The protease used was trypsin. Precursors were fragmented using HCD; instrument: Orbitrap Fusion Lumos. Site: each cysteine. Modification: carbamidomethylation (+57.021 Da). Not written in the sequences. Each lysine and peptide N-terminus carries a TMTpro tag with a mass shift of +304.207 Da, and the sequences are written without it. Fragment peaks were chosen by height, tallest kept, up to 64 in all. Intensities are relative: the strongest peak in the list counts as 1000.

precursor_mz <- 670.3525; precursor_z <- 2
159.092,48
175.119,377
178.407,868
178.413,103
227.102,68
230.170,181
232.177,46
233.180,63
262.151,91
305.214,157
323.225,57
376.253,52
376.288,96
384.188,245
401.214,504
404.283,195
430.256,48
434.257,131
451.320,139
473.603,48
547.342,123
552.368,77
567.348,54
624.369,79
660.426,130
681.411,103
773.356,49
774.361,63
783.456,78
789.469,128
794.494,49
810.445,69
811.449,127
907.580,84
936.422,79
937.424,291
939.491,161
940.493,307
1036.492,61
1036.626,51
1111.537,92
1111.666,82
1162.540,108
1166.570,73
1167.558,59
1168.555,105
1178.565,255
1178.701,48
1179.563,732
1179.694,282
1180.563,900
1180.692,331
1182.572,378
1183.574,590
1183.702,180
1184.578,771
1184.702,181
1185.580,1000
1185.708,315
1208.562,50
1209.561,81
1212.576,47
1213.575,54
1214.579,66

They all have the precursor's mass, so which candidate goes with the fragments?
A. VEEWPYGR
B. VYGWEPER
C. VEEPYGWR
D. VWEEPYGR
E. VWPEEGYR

Choose B, VYGWEPER. Ion matches (b and y): 3 for A, 9 for B, 3 for C, 3 for D and 3 for E.

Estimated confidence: almost certain, 98%
Annotation: 159.092 (imm(W)), 175.119 (y1), 305.214 (tag ion), 376.288 (a1), 384.188 (y3-NH3), 401.214 (y3), 404.283 (b1), 567.348 (b2), 624.369 (b3), 773.356 (y6), 810.445 (b4), 936.422 (y7), 939.491 (b5)